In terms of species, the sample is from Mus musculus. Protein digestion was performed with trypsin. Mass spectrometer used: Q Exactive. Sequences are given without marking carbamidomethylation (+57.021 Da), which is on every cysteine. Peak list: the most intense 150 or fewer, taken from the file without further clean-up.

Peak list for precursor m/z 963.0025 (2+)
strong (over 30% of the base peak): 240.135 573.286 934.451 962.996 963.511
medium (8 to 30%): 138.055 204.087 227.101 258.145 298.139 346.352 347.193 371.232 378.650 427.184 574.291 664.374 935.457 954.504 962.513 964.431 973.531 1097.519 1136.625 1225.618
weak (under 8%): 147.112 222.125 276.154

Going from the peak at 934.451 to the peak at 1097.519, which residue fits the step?
Taking the difference yields 163.068, in agreement with tyrosine (Y), residue mass 163.063.

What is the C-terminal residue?
K, lysine.

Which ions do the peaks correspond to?
y5 573.29; y8 934.45; parent 2+ 963.00; b2-H2O 240.14; y8 M+1 935.46; b3 371.23; y9 1097.52; b2 258.15; y5 M+1 574.29; y3 347.19; y10 1225.62; b8-H2O 973.53; parent-NH3 2+ 954.50; int. PEAE 427.18; int. PE 227.10; int. PEA 298.14; y2 276.15; y1 147.11

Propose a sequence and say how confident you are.
EKIETVKYPTYPEAEK
P(correct): 99%

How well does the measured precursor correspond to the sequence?
Expected m/z 962.9988; deviation +3.9 ppm.

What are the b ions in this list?
b2 and b3.